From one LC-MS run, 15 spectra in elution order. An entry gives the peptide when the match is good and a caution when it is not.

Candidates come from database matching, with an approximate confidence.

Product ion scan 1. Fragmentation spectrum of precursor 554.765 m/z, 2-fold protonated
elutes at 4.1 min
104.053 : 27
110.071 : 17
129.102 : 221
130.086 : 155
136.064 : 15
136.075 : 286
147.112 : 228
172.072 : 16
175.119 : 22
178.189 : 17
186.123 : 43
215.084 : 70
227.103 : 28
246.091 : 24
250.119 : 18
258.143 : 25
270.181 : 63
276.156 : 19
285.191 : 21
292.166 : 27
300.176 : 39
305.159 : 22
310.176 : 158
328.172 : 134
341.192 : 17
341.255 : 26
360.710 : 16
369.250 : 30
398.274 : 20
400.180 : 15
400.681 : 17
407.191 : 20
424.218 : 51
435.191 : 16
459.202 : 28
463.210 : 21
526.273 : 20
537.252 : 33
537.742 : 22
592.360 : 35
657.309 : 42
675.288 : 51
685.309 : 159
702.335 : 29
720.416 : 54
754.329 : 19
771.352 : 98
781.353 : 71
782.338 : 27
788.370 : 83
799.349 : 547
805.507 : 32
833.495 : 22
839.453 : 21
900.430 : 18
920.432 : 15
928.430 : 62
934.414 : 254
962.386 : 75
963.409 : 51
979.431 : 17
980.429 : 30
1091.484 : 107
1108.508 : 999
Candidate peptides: no confident match

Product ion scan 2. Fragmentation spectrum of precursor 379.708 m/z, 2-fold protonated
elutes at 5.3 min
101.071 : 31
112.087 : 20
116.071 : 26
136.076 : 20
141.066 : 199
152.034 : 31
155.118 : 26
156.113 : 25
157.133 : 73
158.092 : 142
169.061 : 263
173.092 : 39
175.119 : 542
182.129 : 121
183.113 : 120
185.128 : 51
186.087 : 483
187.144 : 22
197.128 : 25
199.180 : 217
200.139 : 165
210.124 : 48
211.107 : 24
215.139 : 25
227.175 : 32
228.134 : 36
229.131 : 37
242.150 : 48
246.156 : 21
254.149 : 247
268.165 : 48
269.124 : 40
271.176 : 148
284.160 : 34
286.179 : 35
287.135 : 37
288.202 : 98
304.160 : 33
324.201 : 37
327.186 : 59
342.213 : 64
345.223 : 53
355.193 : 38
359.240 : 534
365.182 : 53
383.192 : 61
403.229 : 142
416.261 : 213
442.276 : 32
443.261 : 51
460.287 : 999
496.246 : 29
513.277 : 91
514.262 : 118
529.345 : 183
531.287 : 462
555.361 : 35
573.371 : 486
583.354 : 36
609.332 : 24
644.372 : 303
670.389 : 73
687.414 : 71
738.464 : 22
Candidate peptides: no peptide assigned

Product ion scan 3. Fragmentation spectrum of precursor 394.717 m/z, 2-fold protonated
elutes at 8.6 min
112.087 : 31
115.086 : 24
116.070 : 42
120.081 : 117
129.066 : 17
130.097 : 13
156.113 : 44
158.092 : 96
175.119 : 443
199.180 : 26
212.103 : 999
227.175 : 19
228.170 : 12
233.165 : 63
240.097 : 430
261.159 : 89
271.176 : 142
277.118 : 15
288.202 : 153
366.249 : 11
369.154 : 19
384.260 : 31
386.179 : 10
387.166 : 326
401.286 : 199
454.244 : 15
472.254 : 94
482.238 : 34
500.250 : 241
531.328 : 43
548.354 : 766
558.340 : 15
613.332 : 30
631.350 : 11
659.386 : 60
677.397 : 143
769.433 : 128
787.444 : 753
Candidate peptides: no confident match

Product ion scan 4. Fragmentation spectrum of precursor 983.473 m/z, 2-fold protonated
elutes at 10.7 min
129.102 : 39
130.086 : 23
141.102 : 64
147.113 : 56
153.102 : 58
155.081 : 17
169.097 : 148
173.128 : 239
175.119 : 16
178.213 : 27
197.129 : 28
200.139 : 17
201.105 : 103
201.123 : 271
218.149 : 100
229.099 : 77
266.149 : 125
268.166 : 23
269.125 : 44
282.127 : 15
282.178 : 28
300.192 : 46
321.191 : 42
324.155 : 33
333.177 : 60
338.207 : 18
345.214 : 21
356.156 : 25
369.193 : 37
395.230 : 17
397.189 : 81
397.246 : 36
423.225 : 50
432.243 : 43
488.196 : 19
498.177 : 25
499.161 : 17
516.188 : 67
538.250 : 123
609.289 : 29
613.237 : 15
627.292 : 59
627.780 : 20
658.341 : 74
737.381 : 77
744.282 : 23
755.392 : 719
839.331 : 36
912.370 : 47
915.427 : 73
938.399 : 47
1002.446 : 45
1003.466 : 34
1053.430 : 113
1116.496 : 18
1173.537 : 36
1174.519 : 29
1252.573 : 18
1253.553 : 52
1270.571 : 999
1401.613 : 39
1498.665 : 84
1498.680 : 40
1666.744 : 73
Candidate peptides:
  SIVPAPMPGNSC[+57.0215]PPEVDAK [99%]
Assignments: 129.102 is y1-H2O, 130.086 is y1-NH3, 141.102 is internal-PA-CO, 147.113 is y1, 155.081 is internal-PG, 169.097 is internal-PA, 173.128 is a2, 197.129 is internal-VP, 200.139 is y2-H2O, 201.105 is internal-PM-CO, 201.123 is b2, 218.149 is y2, 229.099 is internal-PM, 266.149 is internal-PAP, 268.166 is internal-VPA, 269.125 is internal-PGN, 282.178 is b3-H2O, 300.192 is b3, 324.155 is internal-PPE, 333.177 is y3, 356.156 is internal-PGNS, 397.189 is internal-PAPM, 397.246 is b4, 423.225 is internal-PPEV, 432.243 is y4, 516.188 is internal-PGNSC[+57.0215], 538.250 is internal-PPEVD, 609.289 is internal-PPEVDA, 613.237 is internal-PGNSC[+57.0215]P, 658.341 is y6, 737.381 is y7-H2O, 755.392 is y7, 915.427 is y8, 1002.446 is y9, 1116.496 is y10, 1252.573 is y12-H2O, 1253.553 is y12-NH3, 1270.571 is y12, 1401.613 is y13, 1498.665 is y14, 1666.744 is y16

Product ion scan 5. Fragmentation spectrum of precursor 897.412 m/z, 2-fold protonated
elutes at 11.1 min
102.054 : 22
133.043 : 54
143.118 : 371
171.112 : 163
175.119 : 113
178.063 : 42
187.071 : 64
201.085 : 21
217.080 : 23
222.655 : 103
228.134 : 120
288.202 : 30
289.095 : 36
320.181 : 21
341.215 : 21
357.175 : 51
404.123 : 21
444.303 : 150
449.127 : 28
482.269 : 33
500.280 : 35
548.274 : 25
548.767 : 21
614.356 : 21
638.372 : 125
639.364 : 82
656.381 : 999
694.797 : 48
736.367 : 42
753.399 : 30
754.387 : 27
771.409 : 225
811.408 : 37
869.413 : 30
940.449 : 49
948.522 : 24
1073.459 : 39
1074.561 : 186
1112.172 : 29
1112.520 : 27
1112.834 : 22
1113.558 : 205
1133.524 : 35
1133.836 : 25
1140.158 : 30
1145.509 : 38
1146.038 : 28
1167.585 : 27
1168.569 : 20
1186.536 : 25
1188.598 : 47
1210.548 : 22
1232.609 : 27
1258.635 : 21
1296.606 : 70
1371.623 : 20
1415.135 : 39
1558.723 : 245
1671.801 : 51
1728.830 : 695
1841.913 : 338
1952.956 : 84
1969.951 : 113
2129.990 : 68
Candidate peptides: not identified

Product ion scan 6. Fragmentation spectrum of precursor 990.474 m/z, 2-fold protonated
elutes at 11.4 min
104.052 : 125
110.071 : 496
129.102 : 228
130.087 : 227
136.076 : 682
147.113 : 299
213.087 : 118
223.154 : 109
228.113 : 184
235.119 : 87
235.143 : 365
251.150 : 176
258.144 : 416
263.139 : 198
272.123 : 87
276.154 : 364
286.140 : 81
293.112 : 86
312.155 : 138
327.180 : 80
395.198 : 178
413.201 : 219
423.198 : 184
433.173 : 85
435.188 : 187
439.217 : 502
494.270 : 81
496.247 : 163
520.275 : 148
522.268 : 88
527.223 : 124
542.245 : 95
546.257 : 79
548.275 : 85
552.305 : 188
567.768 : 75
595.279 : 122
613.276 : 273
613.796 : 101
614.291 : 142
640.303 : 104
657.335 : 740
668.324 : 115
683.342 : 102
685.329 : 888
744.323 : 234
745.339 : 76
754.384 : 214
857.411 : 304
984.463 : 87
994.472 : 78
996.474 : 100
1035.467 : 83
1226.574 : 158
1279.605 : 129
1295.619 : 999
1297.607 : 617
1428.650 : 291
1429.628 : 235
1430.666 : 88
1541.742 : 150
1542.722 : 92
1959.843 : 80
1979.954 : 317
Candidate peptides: no reliable match

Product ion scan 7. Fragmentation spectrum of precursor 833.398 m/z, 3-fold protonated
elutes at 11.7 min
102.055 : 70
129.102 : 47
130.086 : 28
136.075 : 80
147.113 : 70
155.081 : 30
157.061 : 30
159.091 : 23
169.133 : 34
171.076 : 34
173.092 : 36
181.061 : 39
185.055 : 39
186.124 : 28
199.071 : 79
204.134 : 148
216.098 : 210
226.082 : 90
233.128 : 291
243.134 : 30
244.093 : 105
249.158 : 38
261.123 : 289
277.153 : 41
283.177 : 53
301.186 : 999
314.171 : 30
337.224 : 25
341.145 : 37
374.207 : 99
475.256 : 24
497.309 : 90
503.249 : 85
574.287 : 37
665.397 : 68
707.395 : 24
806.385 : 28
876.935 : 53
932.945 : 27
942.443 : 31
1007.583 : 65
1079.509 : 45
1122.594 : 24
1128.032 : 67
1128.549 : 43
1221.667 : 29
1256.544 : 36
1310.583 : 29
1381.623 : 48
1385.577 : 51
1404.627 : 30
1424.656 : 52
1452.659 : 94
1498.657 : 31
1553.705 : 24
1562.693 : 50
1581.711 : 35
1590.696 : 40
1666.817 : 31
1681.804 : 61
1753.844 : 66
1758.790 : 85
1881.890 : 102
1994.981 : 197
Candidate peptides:
  NEPYLEAAC[+57.0215]NDVDRWPAPVPGK [99%]
Assignments: 102.055 is immonium E, 129.102 is y1-H2O, 130.086 is y1-NH3, 136.075 is immonium Y, 147.113 is y1, 155.081 is internal-PG, 159.091 is immonium W, 186.124 is y2-H2O, 204.134 is y2, 216.098 is a2, 226.082 is b2-H2O, 233.128 is internal-PY-CO, 243.134 is internal-LE, 244.093 is b2, 249.158 is y5^2, 261.123 is internal-PY, 277.153 is internal-YL, 283.177 is y3-H2O, 301.186 is y3, 314.171 is internal-LEA, 341.145 is b3, 374.207 is internal-PYL, 497.309 is y5, 503.249 is internal-EPYL, 574.287 is internal-PYLEA, 665.397 is y7, 876.935 is y16^2, 932.945 is y17-NH3^2, 1007.583 is y9, 1079.509 is y19^2, 1122.594 is y10, 1128.032 is y20^2, 1221.667 is y11, 1681.804 is y15, 1881.890 is y17, 1994.981 is y18

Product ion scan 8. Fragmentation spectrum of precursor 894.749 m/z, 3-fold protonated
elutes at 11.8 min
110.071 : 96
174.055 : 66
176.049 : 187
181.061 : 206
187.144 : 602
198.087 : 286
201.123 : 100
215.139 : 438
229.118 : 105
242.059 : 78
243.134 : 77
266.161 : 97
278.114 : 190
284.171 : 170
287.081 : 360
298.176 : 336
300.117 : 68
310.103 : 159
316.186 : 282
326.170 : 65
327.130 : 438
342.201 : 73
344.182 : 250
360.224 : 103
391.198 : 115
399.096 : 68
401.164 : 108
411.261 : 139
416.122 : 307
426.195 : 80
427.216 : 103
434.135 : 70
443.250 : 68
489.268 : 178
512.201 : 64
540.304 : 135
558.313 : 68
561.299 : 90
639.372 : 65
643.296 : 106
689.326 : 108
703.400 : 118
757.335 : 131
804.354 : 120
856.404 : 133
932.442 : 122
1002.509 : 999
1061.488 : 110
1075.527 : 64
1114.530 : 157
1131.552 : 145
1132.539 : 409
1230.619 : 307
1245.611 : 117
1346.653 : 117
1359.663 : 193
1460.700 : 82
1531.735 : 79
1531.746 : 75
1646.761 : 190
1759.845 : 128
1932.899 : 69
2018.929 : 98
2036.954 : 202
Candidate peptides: unknown

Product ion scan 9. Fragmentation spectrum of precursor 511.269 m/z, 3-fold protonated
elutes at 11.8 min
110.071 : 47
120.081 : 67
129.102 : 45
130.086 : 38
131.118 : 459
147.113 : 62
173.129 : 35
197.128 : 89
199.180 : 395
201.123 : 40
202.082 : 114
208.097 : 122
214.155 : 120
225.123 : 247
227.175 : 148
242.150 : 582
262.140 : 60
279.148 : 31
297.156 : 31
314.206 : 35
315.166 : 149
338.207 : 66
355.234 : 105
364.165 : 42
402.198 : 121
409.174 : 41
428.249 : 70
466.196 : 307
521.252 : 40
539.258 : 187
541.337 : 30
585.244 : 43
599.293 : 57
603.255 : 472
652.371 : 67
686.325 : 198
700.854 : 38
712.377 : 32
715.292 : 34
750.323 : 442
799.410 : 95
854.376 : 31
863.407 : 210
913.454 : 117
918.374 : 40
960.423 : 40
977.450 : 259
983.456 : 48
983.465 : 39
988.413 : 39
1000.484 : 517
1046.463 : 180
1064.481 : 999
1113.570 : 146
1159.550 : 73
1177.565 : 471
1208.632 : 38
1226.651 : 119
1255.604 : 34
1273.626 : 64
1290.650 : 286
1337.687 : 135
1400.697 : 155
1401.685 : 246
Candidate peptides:
  LQLLSNLFHGM[+15.9949]DK [99%]
Assignments: 110.071 is immonium H, 120.081 is immonium F, 129.102 is y1-H2O, 130.086 is y1-NH3, 147.113 is y1, 173.129 is internal-LS-CO, 199.180 is internal-LL-CO, 201.123 is internal-LS, 202.082 is internal-SN, 214.155 is a2, 225.123 is b2-NH3, 227.175 is internal-LL, 242.150 is b2, 262.140 is y2, 297.156 is internal-LSN-H2O, 314.206 is internal-LLS, 315.166 is internal-LSN, 338.207 is b3-NH3, 355.234 is b3, 402.198 is y4-CH4SO, 409.174 is y3, 428.249 is internal-LLSN, 466.196 is y4, 539.258 is y5-CH4SO, 585.244 is y5-H2O, 603.255 is y5, 652.371 is b6-NH3, 686.325 is y6-CH4SO, 700.854 is y12-H2O^2, 750.323 is y6, 799.410 is y7-CH4SO, 863.407 is y7, 913.454 is y8-CH4SO, 960.423 is y8-NH3, 977.450 is y8, 1000.484 is y9-CH4SO, 1046.463 is y9-H2O, 1064.481 is y9, 1113.570 is y10-CH4SO, 1159.550 is y10-H2O, 1177.565 is y10, 1226.651 is y11-CH4SO, 1273.626 is y11-NH3, 1290.650 is y11, 1400.697 is y12-H2O, 1401.685 is y12-NH3

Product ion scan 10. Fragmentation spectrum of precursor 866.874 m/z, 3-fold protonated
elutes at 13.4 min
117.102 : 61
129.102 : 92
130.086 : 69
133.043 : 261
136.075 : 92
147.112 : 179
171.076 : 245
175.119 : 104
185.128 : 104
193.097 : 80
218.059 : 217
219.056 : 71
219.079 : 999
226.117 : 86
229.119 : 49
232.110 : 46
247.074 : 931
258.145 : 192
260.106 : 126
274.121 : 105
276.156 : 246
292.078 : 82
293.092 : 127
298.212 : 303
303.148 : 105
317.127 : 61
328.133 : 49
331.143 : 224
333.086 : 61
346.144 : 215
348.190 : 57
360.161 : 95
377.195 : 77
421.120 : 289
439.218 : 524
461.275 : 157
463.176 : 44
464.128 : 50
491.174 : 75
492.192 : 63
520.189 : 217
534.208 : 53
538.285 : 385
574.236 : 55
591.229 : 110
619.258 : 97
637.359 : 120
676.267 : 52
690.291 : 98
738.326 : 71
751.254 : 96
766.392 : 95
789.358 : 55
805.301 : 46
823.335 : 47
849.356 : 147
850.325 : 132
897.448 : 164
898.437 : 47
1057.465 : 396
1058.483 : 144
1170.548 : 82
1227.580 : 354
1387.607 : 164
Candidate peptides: unassigned
A peptide near this m/z would explain some peaks: DMVC[+57.0215]GIC[+57.0215]MEVVYEK, charge 2, m/z 866.87; its peaks: 147.112 is y1, 247.074 is b2, 276.156 is y2, 346.144 is b3, 439.218 is y3, 538.285 is y4, 637.359 is y5, 1057.465 is y8, 1170.548 is y9, 1227.580 is y10, 1387.607 is y11

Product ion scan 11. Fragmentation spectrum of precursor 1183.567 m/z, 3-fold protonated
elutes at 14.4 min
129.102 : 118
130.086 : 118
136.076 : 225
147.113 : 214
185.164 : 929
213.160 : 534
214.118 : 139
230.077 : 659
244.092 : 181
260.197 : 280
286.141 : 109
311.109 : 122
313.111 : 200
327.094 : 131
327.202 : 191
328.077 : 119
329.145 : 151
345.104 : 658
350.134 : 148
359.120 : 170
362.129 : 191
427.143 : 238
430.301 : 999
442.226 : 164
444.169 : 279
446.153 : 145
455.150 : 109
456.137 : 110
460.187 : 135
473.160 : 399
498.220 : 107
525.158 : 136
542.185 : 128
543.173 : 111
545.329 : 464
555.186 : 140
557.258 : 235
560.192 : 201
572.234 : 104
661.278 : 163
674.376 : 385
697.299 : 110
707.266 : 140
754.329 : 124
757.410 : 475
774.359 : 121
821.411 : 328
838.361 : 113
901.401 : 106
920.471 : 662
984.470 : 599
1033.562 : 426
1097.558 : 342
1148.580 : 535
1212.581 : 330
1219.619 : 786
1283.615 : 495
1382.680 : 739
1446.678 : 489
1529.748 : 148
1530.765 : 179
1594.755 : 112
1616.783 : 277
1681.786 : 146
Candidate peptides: no reliable match

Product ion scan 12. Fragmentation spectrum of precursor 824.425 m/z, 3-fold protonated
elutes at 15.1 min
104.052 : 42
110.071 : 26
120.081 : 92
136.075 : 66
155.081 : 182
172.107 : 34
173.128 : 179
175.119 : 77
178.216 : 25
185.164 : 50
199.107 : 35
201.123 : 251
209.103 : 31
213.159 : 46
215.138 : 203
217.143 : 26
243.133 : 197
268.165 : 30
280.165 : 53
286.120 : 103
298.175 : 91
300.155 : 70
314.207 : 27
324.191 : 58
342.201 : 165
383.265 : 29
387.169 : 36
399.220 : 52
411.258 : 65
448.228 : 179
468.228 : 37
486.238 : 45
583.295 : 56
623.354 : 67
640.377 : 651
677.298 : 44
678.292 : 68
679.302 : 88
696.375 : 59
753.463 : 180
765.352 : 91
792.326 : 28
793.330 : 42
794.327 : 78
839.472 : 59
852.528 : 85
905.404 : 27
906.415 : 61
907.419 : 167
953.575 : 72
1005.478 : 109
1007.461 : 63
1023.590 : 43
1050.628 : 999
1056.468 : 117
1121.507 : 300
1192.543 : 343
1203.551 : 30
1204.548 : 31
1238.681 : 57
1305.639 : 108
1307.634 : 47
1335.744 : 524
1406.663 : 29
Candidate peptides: no confident match

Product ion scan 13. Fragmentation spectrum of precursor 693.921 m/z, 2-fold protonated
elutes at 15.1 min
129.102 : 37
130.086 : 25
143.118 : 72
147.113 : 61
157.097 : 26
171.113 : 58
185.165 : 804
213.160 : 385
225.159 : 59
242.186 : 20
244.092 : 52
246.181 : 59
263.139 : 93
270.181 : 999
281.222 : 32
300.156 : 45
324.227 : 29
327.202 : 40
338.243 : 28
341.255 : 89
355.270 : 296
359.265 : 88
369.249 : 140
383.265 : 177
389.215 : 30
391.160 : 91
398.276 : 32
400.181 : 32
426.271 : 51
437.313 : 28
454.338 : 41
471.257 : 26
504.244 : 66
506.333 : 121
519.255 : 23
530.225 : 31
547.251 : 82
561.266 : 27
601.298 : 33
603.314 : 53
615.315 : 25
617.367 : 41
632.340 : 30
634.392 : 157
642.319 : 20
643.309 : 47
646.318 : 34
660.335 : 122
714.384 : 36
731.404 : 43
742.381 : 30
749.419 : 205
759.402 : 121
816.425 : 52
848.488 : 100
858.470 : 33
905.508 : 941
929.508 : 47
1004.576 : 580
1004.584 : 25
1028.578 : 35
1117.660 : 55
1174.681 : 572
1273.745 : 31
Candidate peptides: none found

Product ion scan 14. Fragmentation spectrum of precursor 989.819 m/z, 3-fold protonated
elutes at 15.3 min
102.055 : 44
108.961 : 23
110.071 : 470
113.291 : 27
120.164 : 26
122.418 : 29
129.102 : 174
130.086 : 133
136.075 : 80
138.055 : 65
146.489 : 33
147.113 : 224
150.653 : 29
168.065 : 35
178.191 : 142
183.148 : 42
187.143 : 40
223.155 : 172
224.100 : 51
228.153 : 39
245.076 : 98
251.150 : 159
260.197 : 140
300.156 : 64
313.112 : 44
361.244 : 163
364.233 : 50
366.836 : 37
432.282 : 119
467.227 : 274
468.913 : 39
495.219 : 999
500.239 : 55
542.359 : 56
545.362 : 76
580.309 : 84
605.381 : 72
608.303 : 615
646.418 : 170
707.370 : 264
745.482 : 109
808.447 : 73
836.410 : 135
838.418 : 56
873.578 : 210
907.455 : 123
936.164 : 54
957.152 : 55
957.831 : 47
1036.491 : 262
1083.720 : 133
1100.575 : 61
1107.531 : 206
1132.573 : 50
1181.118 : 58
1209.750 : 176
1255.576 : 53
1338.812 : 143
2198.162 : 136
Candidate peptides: not identified

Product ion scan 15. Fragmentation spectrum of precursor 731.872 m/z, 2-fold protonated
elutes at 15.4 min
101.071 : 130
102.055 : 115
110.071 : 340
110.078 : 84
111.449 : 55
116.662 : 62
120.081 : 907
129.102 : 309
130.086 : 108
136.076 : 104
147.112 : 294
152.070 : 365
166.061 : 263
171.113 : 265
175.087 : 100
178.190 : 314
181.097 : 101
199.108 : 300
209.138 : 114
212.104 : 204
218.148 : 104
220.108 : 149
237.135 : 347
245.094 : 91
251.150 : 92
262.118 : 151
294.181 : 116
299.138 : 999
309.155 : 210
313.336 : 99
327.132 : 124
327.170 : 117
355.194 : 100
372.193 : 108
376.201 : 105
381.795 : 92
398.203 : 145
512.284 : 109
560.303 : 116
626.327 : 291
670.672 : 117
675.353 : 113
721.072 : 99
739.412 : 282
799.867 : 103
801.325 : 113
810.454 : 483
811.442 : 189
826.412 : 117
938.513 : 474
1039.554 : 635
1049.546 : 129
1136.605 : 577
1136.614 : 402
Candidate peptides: none found

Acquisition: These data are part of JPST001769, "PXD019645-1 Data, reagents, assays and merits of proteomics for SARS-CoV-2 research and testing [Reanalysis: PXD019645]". Digest: trypsin. Mass spectrometer: Orbitrap Fusion Lumos.